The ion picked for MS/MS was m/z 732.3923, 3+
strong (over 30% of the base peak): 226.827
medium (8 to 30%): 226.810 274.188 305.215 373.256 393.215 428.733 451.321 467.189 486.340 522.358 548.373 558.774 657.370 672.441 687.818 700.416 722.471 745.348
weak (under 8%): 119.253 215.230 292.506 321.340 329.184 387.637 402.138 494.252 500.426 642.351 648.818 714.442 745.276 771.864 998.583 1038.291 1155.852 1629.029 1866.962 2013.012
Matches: {"[+304.2071]-SQHQAMEEEVSIAK[+304.2071]": "99%"}
Modifications: a TMTpro tag on the N-terminus and a TMTpro tag on K14 | Chemical formula: C81[13C]14H157N21[15N]4O31S | Mass error: +0.1 ppm | Explained intensity: 32% | Cleavages seen: 9 of 13 | Protein match: Outer membrane export factor (tolC, Q6MPG7) | Position in protein: 261-274 | Taxon: Bdellovibrio bacteriovorus | Stretches of unproven order: S1-H3, S11-I12
Fragment assignments: cleaved tag 305.22, b(3)++ 329.18, b(4)++ 393.22, b(5)++ 428.73, y(1)+ 451.32, b(6)++ 494.25, y(2)+ 522.36, b(7)++ 558.77, b(3)+ 657.37, b(9)++ 687.82, y(4)+ 722.47, b(11)-H2O++ 771.86

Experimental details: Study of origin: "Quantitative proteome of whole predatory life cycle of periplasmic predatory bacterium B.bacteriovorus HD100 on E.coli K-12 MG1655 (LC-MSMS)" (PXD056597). The sample material stems from Bdellovibrio bacteriovorus HD100. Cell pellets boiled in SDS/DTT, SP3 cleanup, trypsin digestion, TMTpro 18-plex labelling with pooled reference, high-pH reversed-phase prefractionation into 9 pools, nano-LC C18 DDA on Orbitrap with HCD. Digestion of the proteins employed trypsin. Spectra were acquired on Orbitrap Fusion Lumos.